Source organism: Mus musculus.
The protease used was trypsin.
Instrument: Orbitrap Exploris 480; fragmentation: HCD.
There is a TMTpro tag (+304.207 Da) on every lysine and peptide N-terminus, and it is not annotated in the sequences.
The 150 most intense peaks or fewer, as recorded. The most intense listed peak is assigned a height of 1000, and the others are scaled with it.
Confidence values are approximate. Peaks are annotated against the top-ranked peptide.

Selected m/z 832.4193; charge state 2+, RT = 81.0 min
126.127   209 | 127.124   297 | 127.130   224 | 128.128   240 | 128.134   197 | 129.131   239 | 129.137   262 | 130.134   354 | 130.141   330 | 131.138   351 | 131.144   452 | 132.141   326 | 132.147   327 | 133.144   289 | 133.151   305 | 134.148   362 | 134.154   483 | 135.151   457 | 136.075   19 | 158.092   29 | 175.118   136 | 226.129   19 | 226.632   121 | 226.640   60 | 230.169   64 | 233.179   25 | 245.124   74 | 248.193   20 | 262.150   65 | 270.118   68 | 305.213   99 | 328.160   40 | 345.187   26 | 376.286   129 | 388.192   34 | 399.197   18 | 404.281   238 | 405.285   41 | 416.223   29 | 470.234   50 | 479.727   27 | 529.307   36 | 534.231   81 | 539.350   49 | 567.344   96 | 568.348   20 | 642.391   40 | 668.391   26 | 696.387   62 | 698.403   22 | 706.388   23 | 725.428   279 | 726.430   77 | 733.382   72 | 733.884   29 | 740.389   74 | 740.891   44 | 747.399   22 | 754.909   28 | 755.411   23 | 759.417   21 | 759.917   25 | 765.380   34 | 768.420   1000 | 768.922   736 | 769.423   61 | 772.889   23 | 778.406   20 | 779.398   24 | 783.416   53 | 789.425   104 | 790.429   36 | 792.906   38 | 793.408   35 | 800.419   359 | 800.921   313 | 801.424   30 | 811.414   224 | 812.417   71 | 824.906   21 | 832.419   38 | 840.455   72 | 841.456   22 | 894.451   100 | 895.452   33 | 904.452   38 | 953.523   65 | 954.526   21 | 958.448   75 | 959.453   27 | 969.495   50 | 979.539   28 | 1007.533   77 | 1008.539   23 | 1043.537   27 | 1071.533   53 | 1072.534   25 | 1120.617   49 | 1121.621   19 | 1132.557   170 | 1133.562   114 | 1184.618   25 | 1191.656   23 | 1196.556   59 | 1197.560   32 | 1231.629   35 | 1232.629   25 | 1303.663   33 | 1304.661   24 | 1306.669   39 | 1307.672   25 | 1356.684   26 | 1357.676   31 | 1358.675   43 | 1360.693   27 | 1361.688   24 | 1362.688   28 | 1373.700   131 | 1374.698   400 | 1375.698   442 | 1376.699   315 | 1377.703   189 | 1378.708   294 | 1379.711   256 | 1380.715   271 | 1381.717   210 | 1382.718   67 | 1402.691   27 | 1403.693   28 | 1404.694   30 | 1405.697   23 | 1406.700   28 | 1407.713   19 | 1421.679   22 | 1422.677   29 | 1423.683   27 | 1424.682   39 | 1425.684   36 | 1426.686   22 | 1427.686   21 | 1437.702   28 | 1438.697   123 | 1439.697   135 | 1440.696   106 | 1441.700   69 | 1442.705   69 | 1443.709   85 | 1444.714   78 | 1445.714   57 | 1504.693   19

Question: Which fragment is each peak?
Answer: reporter (134.15) | reporter (135.15) | reporter (131.14) | a9+i (1375.70) | a9 (1374.70) | reporter (134.15) | precursor-CH4SO^2 (800.42) | reporter (130.13) | reporter (131.14) | reporter (130.14) | reporter (132.15) | reporter (132.14) | a9+2i (1376.70) | precursor-CH4SO^2+i (800.92) | reporter (133.15) | reporter (127.12) | reporter (133.14) | reporter (129.14) | reporter (128.13) | reporter (129.13) | b1 (404.28) | b4 (811.41) | reporter (127.13) | reporter (126.13) | reporter (128.13) | a9+3i (1377.70) | y1 (175.12) | a1 (376.29) | y7-CH4SO (789.43) | b5-CH4SO (894.45) | intact tag (305.21) | b2 (567.34) | b6-CH4SO (1007.53) | b5 (958.45) | y2-NH3 (245.12) | b4+i (812.42) | y2 (262.15) | b3 (696.39) | y10-CH4SO (1196.56) | a4 (783.42) | b6 (1071.53) | a2 (539.35) | b7-CH4SO (1120.62) | b1+i (405.29) | y6-CH4SO (642.39) | precursor^2 (832.42) | y8-CH4SO (904.45) | y5-CH4SO (529.31) | y7-CH4SO+i (790.43) | b5-CH4SO+i (895.45) | y10-CH4SO+i (1197.56) | precursor-CH4SO^2+2i (801.42) | b9+2i (1404.69) | y4-CH4SO (416.22) | y1-NH3 (158.09) | b9+i (1403.69) | b5+i (959.45) | a6 (1043.54) | b9 (1402.69) | a3 (668.39) | y6-NH3^2 (345.19) | b7 (1184.62) | b6+i (1072.53) | b6-CH4SO+i (1008.54) | y6 (706.39) | b8-CH4SO (1191.66) | b9+3i (1405.70) | b2+i (568.35) | immonium Y (136.08) | b7-CH4SO+i (1121.62)

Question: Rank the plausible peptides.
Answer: VYEDM[Oxidation]ILAM[Oxidation]SR (confidence 99%)

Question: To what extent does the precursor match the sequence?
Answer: Theoretical m/z 832.4214; mass error -2.5 ppm.

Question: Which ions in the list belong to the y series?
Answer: y1, y2 and y6.